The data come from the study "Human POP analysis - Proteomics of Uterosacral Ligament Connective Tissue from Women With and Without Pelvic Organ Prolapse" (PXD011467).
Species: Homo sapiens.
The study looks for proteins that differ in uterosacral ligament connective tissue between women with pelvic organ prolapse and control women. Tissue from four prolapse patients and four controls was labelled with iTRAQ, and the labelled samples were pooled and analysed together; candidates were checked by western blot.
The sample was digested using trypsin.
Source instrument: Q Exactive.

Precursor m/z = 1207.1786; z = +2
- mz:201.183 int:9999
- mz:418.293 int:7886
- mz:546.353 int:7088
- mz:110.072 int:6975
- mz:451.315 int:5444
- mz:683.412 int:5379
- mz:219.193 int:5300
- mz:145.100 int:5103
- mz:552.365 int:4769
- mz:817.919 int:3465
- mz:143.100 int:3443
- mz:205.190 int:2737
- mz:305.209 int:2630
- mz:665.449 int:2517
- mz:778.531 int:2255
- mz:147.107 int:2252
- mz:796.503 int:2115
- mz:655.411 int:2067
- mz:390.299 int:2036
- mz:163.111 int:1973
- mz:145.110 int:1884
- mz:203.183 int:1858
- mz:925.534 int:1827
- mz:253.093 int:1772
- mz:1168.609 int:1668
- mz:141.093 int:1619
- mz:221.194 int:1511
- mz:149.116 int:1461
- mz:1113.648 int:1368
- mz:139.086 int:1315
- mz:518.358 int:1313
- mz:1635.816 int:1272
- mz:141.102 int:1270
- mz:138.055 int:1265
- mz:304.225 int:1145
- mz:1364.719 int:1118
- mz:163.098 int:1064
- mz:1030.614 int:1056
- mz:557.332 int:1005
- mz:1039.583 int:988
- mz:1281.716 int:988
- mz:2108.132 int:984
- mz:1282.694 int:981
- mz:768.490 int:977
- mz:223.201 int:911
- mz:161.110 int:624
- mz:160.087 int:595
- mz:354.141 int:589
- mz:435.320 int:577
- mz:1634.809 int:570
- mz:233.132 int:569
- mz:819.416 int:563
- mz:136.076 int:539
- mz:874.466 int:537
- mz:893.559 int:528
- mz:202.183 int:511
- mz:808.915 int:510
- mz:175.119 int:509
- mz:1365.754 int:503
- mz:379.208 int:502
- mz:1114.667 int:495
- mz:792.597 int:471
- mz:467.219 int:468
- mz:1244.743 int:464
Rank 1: (itraq8)-LQHLENELTHDIITK(itraq8) via the M+1 peak, 0.90
PTMs: an iTRAQ 8-plex tag on the N-terminus and an iTRAQ 8-plex tag on K15 | Molecular formula: C93[13C]14H178N28[15N]2O32 | Monoisotopic mass: 2411.3634 Da | Bond coverage: 14 of 14 | Organism: Homo sapiens | Neutral mass: 2412.343 Da (M+1 peak) | Order not fixed by the main ion series: none
Assigned peaks: {"451.315": "y1", "552.365": "y2", "665.449": "y3", "778.531": "y4", "893.559": "y5", "1030.614": "y6", "1244.743": "y8", "418.293": "b1", "546.353": "b2", "683.412": "b3", "796.503": "b4", "925.534": "b5", "1039.583": "b6", "1168.609": "b7", "1281.716": "b8", "817.919": "b11++", "874.466": "b12++", "1113.648": "y7-H2O", "557.332": "y7-H2O++", "808.915": "b11-H2O++", "390.299": "a1", "518.358": "a2", "655.411": "a3", "253.093": "int HD", "354.141": "int THD", "379.208": "int QHL", "467.219": "int LTHD", "110.072": "imm H", "305.209": "cleaved tag"}